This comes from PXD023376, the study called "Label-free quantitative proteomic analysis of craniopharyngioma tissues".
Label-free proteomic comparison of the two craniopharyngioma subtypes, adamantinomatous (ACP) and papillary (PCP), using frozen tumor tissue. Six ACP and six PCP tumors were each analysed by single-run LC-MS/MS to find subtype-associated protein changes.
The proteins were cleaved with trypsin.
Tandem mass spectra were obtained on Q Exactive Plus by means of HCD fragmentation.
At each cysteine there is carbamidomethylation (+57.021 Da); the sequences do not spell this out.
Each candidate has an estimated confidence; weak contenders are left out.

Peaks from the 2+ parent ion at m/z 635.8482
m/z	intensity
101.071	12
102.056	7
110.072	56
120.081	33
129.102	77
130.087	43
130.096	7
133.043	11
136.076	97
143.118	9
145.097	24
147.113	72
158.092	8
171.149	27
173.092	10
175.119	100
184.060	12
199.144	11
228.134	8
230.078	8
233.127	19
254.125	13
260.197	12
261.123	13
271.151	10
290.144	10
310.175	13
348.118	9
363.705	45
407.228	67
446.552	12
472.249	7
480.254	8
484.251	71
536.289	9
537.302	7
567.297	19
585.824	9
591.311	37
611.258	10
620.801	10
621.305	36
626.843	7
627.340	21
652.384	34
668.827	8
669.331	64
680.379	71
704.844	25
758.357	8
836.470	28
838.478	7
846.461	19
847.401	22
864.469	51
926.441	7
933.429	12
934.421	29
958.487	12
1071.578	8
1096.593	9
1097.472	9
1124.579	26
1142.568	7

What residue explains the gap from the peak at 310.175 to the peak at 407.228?
The gap comes to 97.053. The residue that fits is proline (P), residue mass 97.053.

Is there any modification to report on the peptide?
No.

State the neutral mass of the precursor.
Multiplying (m/z − 1.00728) by 2 gives a neutral mass of 1269.682 Da.

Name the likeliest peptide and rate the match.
{"NRPAGAIPSPYK": 0.99}

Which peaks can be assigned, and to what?
129.102 is y(1)-H2O | 130.087 is y(1)-NH3 | 136.076 is imm Y | 147.113 is y(1) | 254.125 is b(2)-NH3 | 271.151 is b(2) | 310.175 is y(2) | 407.228 is y(3) | 567.297 is b(6) | 591.311 is y(5) | 626.843 is parent-H2O++ | 627.340 is parent-NH3++ | 652.384 is a(7) | 680.379 is b(7) | 836.470 is a(9) | 846.461 is b(9)-H2O | 864.469 is b(9) | 1124.579 is b(11)

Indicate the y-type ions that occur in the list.
y1, y2, y3 and y5.

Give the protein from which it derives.
Gremlin-2 (GREM2, Q9H772), residues 24 to 35.

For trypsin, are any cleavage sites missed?
Zero missed sites.